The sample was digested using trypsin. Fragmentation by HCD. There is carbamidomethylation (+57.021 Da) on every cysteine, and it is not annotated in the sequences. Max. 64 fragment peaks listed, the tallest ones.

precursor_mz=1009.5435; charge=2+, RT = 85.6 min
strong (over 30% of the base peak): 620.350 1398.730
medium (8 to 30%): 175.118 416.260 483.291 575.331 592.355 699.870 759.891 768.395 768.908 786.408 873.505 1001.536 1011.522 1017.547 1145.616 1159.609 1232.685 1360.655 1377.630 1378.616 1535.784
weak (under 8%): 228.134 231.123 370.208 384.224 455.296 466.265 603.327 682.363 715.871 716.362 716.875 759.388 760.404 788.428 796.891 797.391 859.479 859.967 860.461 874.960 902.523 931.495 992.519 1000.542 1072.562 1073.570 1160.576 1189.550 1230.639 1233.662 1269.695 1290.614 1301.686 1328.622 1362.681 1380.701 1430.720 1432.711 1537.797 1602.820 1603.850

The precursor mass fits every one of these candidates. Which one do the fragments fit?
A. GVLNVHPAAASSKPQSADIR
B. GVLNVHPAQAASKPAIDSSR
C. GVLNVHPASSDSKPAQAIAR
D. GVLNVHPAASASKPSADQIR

D
The number of matched b and y ions is 19 for A, 14 for B, 13 for C and 21 for D.

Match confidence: 0.99
Peak assignments: y1 at 175.118 | internal-LN at 228.134 | b4 at 384.224 | y3 at 416.260 | a5 at 455.296 | b5-NH3 at 466.265 | b5 at 483.291 | a6 at 592.355 | b6-NH3 at 603.327 | b6 at 620.350 | y14++ at 699.870 | y15-H2O++ at 759.388 | y15-NH3++ at 759.891 | y15++ at 768.395 | y7 at 786.408 | b9 at 859.479 | y17++ at 874.960 | y18++ at 931.495 | p-H2O++ at 1000.542 | y9 at 1001.536 | b11 at 1017.547 | y10 at 1072.562 | y10 13C at 1073.570 | y11 at 1159.609 | y12 at 1230.639 | b13 at 1232.685 | y13 at 1301.686 | y14 at 1398.730 | y15 at 1535.784 | b17 at 1602.820